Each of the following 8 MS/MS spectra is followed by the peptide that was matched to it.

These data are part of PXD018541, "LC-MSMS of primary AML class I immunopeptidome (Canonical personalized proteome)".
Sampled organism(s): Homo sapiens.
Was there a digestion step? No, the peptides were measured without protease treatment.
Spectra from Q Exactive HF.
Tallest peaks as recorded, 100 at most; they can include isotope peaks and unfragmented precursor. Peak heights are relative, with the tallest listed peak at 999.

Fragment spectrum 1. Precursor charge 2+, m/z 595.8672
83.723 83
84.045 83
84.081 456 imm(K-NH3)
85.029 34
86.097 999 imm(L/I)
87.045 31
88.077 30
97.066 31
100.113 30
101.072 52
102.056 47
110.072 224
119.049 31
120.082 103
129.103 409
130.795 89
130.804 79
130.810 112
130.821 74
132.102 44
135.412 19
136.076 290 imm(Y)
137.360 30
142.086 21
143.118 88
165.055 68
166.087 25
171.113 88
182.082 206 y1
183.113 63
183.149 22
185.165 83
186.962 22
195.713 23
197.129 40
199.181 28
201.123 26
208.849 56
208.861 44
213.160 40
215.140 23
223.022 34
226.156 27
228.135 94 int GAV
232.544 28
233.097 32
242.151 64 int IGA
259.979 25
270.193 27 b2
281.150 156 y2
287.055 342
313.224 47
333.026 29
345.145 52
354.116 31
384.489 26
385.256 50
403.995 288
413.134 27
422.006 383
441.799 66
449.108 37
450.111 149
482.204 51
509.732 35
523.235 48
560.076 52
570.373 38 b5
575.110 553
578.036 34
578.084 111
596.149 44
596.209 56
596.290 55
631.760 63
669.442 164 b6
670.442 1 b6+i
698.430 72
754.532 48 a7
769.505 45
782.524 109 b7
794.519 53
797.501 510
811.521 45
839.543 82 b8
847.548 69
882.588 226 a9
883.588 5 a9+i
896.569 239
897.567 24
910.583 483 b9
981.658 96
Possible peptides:
- RIKTAVIGAVY (very strong)

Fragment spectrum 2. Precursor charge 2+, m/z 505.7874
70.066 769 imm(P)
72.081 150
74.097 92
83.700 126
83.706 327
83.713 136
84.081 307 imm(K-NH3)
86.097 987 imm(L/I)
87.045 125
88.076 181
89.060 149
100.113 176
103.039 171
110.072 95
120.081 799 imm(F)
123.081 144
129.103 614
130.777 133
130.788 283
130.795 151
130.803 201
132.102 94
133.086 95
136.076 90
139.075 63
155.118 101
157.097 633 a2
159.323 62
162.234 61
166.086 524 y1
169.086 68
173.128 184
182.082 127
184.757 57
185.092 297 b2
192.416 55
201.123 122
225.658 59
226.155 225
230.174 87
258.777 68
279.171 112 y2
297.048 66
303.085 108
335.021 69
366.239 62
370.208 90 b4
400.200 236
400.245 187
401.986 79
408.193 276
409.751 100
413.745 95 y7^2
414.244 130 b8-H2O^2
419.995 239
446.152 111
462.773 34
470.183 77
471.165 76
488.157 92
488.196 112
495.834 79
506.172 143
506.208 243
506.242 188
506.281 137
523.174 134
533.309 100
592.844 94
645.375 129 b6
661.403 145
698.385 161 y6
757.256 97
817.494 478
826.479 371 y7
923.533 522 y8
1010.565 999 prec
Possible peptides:
- SPKGKFSLF (very strong)

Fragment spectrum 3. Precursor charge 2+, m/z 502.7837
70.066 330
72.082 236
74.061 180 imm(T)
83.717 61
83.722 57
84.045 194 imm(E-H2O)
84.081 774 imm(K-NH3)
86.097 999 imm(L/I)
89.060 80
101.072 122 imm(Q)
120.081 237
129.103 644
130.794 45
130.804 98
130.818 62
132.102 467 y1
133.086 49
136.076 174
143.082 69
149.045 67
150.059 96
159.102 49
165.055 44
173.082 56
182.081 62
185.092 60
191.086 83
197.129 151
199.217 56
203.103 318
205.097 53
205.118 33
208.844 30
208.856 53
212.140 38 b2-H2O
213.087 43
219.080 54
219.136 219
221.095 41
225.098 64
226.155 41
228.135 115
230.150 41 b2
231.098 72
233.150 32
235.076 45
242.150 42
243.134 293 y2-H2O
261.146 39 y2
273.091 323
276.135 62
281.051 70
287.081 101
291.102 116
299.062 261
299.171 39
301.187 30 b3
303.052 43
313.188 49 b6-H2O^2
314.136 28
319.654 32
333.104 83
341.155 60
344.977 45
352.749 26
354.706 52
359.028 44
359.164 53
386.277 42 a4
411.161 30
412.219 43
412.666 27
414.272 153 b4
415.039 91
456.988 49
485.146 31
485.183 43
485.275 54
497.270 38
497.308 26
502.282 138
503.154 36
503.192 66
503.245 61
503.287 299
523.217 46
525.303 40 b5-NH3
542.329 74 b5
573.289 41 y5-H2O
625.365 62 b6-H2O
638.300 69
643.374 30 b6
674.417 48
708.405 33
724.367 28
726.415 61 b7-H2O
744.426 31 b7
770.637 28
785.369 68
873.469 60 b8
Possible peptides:
- KTAIQTTEI (very strong)

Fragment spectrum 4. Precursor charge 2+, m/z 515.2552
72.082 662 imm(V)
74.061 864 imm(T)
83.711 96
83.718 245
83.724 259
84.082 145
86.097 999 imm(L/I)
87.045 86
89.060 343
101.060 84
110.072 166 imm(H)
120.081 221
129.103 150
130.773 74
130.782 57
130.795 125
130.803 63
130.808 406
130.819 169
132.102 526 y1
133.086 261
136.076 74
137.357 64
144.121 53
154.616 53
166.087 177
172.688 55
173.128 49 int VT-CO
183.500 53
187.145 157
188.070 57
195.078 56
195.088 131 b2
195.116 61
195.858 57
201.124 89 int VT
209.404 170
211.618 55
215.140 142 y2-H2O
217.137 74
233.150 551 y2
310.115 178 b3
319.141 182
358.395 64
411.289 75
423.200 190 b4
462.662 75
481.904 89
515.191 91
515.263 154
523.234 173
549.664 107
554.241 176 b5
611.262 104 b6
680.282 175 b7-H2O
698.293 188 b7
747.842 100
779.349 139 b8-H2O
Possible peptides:
- GHDLMGSVTL (very strong)

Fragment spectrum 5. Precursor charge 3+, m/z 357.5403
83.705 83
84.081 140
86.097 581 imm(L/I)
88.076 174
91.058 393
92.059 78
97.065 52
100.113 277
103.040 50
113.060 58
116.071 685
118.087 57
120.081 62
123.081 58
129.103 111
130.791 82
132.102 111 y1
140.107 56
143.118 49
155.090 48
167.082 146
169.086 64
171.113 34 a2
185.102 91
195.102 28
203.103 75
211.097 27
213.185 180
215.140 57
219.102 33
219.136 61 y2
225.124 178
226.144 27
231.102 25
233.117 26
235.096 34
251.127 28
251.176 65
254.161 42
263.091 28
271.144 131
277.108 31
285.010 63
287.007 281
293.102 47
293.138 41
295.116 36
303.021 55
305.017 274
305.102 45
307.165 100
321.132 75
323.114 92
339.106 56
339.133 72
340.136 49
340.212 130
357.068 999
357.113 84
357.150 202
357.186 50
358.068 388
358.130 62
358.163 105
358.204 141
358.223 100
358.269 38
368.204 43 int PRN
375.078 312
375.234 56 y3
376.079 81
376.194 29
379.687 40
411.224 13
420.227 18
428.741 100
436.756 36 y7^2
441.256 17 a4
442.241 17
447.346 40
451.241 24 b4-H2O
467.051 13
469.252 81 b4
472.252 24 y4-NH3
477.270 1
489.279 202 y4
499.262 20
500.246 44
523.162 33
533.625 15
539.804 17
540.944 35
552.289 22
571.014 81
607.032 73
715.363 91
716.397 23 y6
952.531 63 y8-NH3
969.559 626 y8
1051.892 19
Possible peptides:
- TPRNLNRSL (very strong)

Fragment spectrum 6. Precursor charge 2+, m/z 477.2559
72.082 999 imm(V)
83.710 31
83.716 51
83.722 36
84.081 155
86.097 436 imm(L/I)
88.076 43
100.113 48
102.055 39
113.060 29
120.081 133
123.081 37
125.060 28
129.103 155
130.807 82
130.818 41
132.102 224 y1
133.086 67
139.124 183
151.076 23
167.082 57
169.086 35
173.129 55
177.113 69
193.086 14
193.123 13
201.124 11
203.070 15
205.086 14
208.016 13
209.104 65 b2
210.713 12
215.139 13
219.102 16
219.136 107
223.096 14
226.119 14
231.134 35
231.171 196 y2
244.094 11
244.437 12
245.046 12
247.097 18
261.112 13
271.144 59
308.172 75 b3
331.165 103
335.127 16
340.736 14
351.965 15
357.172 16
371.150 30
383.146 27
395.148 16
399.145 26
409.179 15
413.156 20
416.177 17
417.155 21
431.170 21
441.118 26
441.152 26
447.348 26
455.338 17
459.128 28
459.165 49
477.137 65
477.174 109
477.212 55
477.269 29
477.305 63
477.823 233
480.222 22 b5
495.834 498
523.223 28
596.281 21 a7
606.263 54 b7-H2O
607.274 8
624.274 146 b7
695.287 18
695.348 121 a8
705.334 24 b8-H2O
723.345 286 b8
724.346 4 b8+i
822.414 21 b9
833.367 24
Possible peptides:
- AHVGDSGVVL (very strong)

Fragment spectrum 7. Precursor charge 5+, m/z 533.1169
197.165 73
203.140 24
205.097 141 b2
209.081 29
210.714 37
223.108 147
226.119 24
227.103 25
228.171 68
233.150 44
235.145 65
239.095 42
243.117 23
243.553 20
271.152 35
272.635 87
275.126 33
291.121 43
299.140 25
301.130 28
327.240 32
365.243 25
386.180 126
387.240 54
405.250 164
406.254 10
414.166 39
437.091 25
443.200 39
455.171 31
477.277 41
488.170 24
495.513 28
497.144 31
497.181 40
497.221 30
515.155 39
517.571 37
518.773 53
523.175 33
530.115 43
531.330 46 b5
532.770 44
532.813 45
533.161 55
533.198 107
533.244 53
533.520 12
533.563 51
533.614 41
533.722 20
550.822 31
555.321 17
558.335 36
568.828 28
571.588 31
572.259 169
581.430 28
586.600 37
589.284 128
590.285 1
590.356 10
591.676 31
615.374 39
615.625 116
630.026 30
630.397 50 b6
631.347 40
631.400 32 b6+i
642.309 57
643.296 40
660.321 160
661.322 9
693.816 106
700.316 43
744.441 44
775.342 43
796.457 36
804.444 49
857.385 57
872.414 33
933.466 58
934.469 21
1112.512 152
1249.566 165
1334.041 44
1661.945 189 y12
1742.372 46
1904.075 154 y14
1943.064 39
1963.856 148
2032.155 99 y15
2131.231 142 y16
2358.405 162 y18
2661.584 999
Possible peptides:
- GFVKVVKNKAYFKRYQVKFRR (strong)

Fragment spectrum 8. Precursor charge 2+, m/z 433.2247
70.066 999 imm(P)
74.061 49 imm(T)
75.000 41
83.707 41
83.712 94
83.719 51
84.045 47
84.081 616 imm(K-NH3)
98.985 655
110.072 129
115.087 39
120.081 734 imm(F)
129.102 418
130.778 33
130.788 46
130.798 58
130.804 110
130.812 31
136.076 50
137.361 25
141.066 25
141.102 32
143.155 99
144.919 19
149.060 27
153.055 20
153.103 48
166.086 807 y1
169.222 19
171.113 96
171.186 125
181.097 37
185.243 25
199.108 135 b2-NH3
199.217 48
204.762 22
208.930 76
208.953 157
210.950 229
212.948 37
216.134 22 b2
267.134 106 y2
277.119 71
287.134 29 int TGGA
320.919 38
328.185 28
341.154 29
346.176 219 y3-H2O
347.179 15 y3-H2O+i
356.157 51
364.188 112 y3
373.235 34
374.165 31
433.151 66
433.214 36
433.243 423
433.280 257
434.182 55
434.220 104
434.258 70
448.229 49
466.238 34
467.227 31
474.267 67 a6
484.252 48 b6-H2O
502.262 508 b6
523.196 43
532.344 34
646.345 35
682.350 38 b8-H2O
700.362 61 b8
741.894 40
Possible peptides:
- KSTGGAPTF (very strong)